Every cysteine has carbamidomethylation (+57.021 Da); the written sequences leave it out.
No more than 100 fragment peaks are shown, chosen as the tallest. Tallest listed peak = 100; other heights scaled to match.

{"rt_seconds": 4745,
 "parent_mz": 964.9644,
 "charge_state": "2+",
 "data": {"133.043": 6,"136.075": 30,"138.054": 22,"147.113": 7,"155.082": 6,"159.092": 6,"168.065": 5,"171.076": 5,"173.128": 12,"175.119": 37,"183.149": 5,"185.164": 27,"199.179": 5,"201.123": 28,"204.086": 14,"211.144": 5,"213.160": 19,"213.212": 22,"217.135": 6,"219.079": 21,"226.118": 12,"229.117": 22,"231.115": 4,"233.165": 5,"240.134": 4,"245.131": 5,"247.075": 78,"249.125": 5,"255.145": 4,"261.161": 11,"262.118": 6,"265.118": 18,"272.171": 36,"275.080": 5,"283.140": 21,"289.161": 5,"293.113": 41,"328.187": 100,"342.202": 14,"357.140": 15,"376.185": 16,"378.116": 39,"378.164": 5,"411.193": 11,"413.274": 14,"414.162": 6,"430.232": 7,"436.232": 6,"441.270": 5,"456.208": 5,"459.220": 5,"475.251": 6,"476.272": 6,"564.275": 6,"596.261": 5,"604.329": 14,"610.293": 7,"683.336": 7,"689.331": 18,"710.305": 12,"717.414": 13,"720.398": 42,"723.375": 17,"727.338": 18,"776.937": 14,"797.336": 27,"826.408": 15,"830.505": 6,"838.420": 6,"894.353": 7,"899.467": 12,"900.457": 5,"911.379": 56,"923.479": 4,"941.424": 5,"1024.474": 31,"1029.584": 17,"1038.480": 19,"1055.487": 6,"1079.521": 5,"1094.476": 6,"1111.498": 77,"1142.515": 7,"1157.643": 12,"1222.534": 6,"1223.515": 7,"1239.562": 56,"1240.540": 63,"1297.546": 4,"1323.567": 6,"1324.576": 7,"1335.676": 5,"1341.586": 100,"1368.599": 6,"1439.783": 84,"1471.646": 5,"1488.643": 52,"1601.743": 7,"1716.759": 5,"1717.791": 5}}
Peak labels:
y1: 175.119
y3: 436.232
y4: 596.261
y5: 710.305
y6: 797.336
y7: 911.379
y9: 1111.498
y10: 1240.540
y11: 1341.586
y12: 1488.643
y13: 1601.743
y14: 1716.759
b2: 213.160
b3: 328.187
b4: 441.270
y7-NH3: 894.353
y9-NH3: 1094.476
y10-H2O: 1222.534
y10-NH3: 1223.515
y11-H2O: 1323.567
a2: 185.164
a4: 413.274
internal LDL: 342.202
internal DLF: 376.185
internal FTE: 378.164
immonium C(cam): 133.043
y11-H2O isotope: 1324.576
Putative peptide: VLDLFTESINSNCNFR
Conf.: very high
Modifications: only the fixed ones | Molecular formula: C83H129N23O28S | Calculated monoisotopic mass: 1927.9098 Da | Error: +2.3 ppm | Matched intensity: 40% | Bond coverage: 12 of 15 | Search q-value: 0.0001 | Observed mass: 1927.914 Da | Residues the ladder does not order: V1-L2, S8-I9, N14-F15

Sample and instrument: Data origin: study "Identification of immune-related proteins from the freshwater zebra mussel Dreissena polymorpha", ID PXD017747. The sample was obtained from Dreissena polymorpha. Proteins were proteolysed with trypsin. Spectra were acquired on Q Exactive HF.